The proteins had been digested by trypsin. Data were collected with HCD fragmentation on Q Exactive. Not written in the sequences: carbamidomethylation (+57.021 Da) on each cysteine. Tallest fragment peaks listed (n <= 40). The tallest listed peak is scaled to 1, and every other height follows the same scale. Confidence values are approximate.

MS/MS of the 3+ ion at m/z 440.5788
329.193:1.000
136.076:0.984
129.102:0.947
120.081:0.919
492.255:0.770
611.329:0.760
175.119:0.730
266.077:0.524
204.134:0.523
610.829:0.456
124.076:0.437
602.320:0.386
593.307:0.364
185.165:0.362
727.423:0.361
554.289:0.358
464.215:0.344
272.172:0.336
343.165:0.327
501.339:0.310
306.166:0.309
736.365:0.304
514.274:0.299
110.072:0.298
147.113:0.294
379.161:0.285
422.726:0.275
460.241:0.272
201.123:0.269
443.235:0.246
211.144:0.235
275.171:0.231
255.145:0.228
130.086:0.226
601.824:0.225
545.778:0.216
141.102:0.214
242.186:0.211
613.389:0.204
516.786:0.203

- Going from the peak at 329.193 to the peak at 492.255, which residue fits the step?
  For a gap of 163.062, the match is tyrosine (Y), with residue mass 163.063.

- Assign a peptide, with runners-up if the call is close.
  * VLRPFNTYGPR: 99%

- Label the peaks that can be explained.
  {"immonium F": 120.081, "immonium Y": 136.076, "y1": 175.119, "a2": 185.165, "y2-NH3": 255.145, "y2": 272.172, "y3": 329.193, "int NTY": 379.161, "y4": 492.255, "y9-NH3 2+": 545.778, "y9 2+": 554.289, "y5": 593.307, "y10-H2O 2+": 601.824, "y10-NH3 2+": 602.320, "y10 2+": 610.829, "b5": 613.389, "b6": 727.423}